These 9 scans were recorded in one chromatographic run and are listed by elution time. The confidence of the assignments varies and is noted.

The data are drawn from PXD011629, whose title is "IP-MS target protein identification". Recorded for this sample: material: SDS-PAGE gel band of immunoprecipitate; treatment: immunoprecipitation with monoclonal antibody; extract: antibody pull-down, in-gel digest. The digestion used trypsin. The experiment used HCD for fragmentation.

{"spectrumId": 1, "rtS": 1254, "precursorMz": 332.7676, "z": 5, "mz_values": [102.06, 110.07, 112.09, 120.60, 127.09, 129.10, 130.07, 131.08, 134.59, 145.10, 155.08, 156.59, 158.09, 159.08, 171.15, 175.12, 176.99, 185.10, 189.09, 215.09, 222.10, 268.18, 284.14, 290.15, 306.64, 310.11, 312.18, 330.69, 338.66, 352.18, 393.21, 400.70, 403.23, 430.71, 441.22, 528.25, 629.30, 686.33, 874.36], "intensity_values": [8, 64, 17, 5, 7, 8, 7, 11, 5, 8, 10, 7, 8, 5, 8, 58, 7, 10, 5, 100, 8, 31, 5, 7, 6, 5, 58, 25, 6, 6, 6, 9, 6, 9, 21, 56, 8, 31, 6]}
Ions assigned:
* 175.12 = y(1)
* 312.18 = y(2)
* 156.59 = y(2)²⁺
* 441.22 = y(3)
* 528.25 = y(4)
* 629.30 = y(5)
* 686.33 = y(6)
* 158.09 = y(1)-NH3
* 306.64 = y(5)-NH3²⁺
* 268.18 = b(2)-NH3
* 134.59 = b(2)-NH3²⁺
* 430.71 = b(7)-NH3²⁺
* 127.09 = int. GP-CO
* 131.08 = int. GT-CO
* 155.08 = int. GP
* 159.08 = int. GT
* 189.09 = int. TS
* 284.14 = int. PW
* 310.11 = int. HDG
* 102.06 = immonium E
* 110.07 = immonium H
* 112.09 = immonium R-NH3
Proposed sequence: KRPWHDGPGTSEHR - probable, 90%

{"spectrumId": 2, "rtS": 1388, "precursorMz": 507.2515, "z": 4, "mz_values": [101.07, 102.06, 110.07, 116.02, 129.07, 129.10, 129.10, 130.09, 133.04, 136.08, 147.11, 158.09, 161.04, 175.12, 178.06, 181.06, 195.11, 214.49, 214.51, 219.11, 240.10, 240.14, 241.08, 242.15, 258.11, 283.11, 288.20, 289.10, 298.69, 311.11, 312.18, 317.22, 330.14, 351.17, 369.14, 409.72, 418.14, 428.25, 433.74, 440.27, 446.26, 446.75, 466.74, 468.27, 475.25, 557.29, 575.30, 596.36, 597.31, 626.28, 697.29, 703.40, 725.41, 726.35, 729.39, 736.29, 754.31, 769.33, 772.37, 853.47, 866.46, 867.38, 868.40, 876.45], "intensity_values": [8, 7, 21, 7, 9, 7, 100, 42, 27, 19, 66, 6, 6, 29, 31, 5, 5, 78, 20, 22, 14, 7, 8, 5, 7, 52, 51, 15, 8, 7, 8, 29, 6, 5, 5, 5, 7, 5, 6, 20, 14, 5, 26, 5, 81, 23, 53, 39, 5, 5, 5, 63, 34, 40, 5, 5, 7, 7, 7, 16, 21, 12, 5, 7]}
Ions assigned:
* 147.11 = y(1)
* 440.27 = y(3)
* 596.36 = y(5)
* 298.69 = y(5)²⁺
* 725.41 = y(6)
* 853.47 = y(7)
* 289.10 = b(2)
* 418.14 = b(3)
* 129.10 = y(1)-H2O
* 130.09 = y(1)-NH3
* 133.04 = a(1)
* 101.07 = immonium Q
* 102.06 = immonium E
* 110.07 = immonium H
Proposed sequence: C[Carbamidomethyl]QEQKEEQLQEGVHRK - probable, 90%
Probable co-eluting peptide: M[Oxidation]YKEEGLK/2 at m/z 507.25, with b(2) 311.11, y(3) 317.22, y(4) 446.26, y(5) 575.30, b(5) 697.29, y(6) 703.40, b(6) 754.31, y(7) 866.46

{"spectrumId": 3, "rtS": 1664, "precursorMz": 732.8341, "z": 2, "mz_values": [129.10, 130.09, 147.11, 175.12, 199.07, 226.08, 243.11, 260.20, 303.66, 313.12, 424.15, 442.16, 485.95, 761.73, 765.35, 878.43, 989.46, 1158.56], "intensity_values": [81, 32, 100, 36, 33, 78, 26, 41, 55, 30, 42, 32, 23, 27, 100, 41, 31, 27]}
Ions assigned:
* 147.11 = y(1)
* 260.20 = y(2)
* 765.35 = y(6)
* 878.43 = y(7)
* 243.11 = b(2)
* 129.10 = y(1)-H2O
* 130.09 = y(1)-NH3
* 989.46 = y(8)-NH3
* 1158.56 = y(10)-CH4SO
* 226.08 = b(2)-NH3
* 313.12 = b(3)-NH3
* 442.16 = b(4)-NH3
Proposed sequence: QNSEQIDM[Oxidation]QDIK - probable, 90%

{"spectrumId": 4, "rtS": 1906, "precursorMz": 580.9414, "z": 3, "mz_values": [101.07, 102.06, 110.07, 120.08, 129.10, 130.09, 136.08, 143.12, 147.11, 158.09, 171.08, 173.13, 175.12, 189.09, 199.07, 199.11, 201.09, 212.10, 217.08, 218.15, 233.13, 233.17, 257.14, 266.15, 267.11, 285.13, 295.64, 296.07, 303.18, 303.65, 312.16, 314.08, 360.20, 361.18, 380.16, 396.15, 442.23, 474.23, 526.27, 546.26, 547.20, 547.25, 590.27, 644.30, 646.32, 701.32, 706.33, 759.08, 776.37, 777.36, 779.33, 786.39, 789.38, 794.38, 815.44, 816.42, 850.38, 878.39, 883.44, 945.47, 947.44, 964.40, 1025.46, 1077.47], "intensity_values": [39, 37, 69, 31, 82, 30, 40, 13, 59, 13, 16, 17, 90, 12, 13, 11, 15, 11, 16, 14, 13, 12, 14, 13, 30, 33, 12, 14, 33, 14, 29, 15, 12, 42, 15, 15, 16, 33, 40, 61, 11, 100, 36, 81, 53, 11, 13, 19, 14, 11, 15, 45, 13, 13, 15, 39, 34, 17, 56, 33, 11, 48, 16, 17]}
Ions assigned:
* 175.12 = y(1)
* 590.27 = y(5)
* 295.64 = y(5)²⁺
* 850.38 = y(7)
* 947.44 = y(8)
* 474.23 = y(8)²⁺
* 701.32 = y(13)²⁺
* 794.38 = b(9)
* 526.27 = y(5)-CH4SO
* 786.39 = y(7)-CH4SO
* 883.44 = y(8)-CH4SO
* 442.23 = y(8)-CH4SO²⁺
* 380.16 = b(5)-NH3
* 706.33 = b(8)-NH3
* 776.37 = b(9)-H2O
* 777.36 = b(9)-NH3
* 101.07 = a(1)
* 158.09 = a(2)
* 212.10 = int. GPG
* 266.15 = int. APP
* 136.08 = immonium Y
Proposed sequence: QGPGGPTQAPPYPGM[Oxidation]NR - probable, 90%

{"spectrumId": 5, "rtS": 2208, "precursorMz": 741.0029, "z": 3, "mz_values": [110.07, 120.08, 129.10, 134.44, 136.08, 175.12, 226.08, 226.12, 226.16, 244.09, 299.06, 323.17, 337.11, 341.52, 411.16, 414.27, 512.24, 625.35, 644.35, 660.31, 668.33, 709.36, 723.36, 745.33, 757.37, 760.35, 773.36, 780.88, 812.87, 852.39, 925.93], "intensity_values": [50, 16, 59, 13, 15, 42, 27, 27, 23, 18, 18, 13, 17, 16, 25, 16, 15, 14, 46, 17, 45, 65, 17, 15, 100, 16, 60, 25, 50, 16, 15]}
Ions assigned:
* 175.12 = y(1)
* 660.31 = y(5)
* 757.37 = y(6)
* 812.87 = y(14)²⁺
* 244.09 = b(2)
* 780.88 = y(14)-CH4SO²⁺
* 226.08 = b(2)-H2O
* 411.16 = b(4)-H2O
* 226.12 = int. GPA
* 110.07 = immonium H
Proposed sequence: ENQGPAPQGMIM[Oxidation]GHPPQEMR - likely, 70% / ENQGPAPQGM[Oxidation]IMGHPPQEMR - unlikely, 20%

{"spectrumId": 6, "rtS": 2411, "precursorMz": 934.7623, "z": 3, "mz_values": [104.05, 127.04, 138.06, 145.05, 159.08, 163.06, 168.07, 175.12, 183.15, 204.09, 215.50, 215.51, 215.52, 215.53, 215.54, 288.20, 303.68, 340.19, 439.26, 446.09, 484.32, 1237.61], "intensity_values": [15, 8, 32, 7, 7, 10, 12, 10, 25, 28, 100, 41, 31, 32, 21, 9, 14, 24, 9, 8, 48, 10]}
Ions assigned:
* 175.12 = y(1)
* 288.20 = y(2)
* 484.32 = y(4)
* 1237.61 = y(10)
* 159.08 = b(2)
* 104.05 = immonium M
Proposed sequence: SAMPIEVM[Oxidation]M[Oxidation]NETAQQNMENHPVIR - unlikely, 25% / SAM[Oxidation]PIEVM[Oxidation]MNETAQQNMENHPVIR - unlikely, 10% / SAM[Oxidation]PIEVMM[Oxidation]NETAQQNMENHPVIR - unlikely, 10% / SAMPIEVM[Oxidation]MNETAQQNM[Oxidation]ENHPVIR - unlikely, 5% / something else - possible, 50%

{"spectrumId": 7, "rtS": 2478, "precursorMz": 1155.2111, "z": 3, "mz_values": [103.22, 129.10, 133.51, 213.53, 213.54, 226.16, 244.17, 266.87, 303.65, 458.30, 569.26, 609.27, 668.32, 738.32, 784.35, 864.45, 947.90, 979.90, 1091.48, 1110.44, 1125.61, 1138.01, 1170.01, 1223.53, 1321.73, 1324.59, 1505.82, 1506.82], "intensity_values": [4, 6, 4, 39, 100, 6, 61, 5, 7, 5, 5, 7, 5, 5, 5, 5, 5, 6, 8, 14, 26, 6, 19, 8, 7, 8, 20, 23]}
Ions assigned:
* 244.17 = y(2)
* 458.30 = y(4)
* 1125.61 = y(10)
* 1321.73 = y(12)
* 1505.82 = y(14)
* 609.27 = b(5)
* 738.32 = b(6)
* 1110.44 = b(9)
* 1223.53 = b(10)
* 1324.59 = b(11)
* 784.35 = b(13)²⁺
* 979.90 = b(16)²⁺
* 1170.01 = b(20)²⁺
* 129.10 = y(1)-H2O
* 226.16 = y(2)-H2O
* 569.26 = int. PNVEE
* 668.32 = int. PNVEEV
* 1506.82 = y(14)+i
Proposed sequence: GHREEEQEDLTKDM[Oxidation]DEPSPVPNVEEVTLPK - probable, 90%

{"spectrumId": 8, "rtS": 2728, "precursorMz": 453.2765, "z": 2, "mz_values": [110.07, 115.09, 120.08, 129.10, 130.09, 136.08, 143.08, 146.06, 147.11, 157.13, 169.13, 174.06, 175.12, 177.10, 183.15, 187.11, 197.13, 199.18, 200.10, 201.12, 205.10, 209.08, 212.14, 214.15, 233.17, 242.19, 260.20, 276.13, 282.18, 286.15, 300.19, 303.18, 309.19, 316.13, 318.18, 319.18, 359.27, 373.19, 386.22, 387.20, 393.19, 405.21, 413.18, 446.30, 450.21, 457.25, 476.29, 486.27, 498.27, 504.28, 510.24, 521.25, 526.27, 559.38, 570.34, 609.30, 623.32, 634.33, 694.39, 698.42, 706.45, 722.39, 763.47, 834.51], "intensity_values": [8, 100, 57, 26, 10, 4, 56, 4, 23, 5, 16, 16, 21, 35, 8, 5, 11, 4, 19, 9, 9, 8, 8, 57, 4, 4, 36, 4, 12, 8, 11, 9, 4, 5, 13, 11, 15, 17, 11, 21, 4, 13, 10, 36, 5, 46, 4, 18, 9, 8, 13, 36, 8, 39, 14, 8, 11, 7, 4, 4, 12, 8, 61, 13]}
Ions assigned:
* 147.11 = y(1)
* 260.20 = y(2)
* 359.27 = y(3)
* 446.30 = y(4)
* 559.38 = y(5)
* 706.45 = y(6)
* 763.47 = y(7)
* 834.51 = y(8)
* 143.08 = b(2)
* 200.10 = b(3)
* 129.10 = y(1)-H2O
* 130.09 = y(1)-NH3
* 242.19 = y(2)-H2O
* 115.09 = a(2)
* 177.10 = int. GF-CO
* 187.11 = int. SV
* 201.12 = int. IS
* 205.10 = int. GF
* 276.13 = int. AGF
* 282.18 = int. ISV-H2O
* 300.19 = int. ISV
* 318.18 = int. GFI
* 405.21 = int. GFIS
* 120.08 = immonium F
Proposed sequence: AAGFISVLK - confident, 99%

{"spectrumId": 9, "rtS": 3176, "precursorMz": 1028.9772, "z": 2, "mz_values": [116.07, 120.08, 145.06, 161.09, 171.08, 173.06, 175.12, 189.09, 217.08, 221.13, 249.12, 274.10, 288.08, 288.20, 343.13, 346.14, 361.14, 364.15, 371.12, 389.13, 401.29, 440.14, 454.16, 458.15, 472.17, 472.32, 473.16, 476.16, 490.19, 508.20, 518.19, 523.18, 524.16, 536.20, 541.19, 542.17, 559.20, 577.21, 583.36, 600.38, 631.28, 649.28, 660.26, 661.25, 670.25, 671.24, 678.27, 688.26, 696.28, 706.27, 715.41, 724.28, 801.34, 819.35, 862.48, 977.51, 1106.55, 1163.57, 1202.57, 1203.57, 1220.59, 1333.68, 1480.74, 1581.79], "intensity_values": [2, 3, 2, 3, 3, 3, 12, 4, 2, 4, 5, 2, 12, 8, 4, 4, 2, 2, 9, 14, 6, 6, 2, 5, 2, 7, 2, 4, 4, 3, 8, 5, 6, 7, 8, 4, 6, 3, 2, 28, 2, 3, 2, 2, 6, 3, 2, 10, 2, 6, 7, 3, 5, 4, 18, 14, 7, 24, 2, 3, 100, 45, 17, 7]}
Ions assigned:
* 175.12 = y(1)
* 288.20 = y(2)
* 401.29 = y(3)
* 472.32 = y(4)
* 600.38 = y(5)
* 715.41 = y(6)
* 862.48 = y(7)
* 977.51 = y(8)
* 1106.55 = y(9)
* 1163.57 = y(10)
* 1220.59 = y(11)
* 1333.68 = y(12)
* 1480.74 = y(13)
* 1581.79 = y(14)
* 189.09 = b(2)
* 583.36 = y(5)-NH3
* 1202.57 = y(11)-H2O
* 1203.57 = y(11)-NH3
* 171.08 = b(2)-H2O
* 343.13 = b(4)-NH3
* 458.15 = b(5)-NH3
* 559.20 = b(6)-NH3
* 706.27 = b(7)-NH3
* 819.35 = b(8)-NH3
* 161.09 = a(2)
* 145.06 = int. GD-CO
* 173.06 = int. GD
* 217.08 = int. DT
* 221.13 = int. TF-CO
* 249.12 = int. TF
* 274.10 = int. GDT
* 346.14 = int. DTF-H2O
* 364.15 = int. DTF
* 120.08 = immonium F
Proposed sequence: STNGDTFLGGEDFDQALLR as its M+1 isotope - probable, 90%